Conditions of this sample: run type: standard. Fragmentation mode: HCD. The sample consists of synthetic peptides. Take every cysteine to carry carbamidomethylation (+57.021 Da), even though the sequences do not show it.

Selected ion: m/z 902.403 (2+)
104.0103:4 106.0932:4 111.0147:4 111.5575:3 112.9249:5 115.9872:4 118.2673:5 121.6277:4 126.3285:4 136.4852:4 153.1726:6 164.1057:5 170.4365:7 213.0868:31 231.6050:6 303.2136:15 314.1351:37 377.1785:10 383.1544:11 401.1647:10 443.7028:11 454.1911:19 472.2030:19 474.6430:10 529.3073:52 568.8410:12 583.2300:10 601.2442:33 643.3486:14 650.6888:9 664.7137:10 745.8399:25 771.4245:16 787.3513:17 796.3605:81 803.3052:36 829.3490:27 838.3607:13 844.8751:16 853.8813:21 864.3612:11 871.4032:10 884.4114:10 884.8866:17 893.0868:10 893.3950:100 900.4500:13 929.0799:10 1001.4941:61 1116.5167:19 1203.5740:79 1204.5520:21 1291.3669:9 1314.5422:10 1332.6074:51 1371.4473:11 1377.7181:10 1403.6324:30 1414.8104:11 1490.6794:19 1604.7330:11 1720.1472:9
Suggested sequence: PDTSAESDTEQNPERK
Confidence in the match: very high, 99%
Chemical formula: C71H114N22O33 | Intensity explained: 74%
Peaks accounted for: 303.2136 = y(2), 529.3073 = y(4), 643.3486 = y(5), 771.4245 = y(6), 900.4500 = y(7), 1001.4941 = y(8), 1116.5167 = y(9), 1203.5740 = y(10), 1332.6074 = y(11), 1403.6324 = y(12), 1490.6794 = y(13), 745.8399 = y(13)(2+), 796.3605 = y(14)(2+), 853.8813 = y(15)(2+), 213.0868 = b(2), 314.1351 = b(3), 401.1647 = b(4), 472.2030 = b(5), 601.2442 = b(6), 803.3052 = b(8), 829.3490 = b(15)(2+), 787.3513 = y(14)-H2O(2+), 844.8751 = y(15)-H2O(2+), 383.1544 = b(4)-H2O, 454.1911 = b(5)-H2O, 583.2300 = b(6)-H2O, 893.3950 = p-H2O(2+)